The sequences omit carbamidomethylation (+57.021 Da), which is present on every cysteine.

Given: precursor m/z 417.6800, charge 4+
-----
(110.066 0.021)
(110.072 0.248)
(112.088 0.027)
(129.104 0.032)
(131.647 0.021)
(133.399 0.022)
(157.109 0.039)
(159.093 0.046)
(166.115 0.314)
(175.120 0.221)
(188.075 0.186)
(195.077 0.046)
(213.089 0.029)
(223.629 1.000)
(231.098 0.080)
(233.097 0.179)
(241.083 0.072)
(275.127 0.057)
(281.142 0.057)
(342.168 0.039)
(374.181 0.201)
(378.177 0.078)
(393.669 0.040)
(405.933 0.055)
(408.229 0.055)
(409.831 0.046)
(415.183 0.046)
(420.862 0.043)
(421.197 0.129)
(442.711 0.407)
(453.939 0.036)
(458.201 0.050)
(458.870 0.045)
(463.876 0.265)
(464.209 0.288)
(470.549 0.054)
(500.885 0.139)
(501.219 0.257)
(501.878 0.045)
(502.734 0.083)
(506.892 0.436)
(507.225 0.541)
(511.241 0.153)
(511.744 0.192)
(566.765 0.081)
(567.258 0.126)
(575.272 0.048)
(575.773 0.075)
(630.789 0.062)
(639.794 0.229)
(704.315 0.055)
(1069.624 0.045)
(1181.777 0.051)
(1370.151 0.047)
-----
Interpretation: MEEEQHHWDDRR 0.90
Modifications: none
Molecular formula: C68H98N24O24S
Matched intensity: 50%
Bonds covered: 10 of 11
Observed mass: 1666.691 Da
Residues the ladder does not order: M1-E2
Marked peaks:
* 175.120 = y1
* 166.115 = y2^2
* 223.629 = y3^2
* 281.142 = y4^2
* 374.181 = y5^2
* 442.711 = y6^2
* 511.241 = y7^2
* 575.272 = y8^2
* 639.794 = y9^2
* 704.315 = y10^2
* 157.109 = y1-H2O
* 502.734 = y7-NH3^2
* 630.789 = y9-H2O^2
* 233.097 = a2
* 275.127 = internal HH
* 110.072 = H immonium
* 112.088 = R-NH3 immonium
* 159.093 = W immonium
* 511.744 = y7^2+i

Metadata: Biological source: Homo sapiens. The protease here was trypsin. Note that fragmentation was by HCD.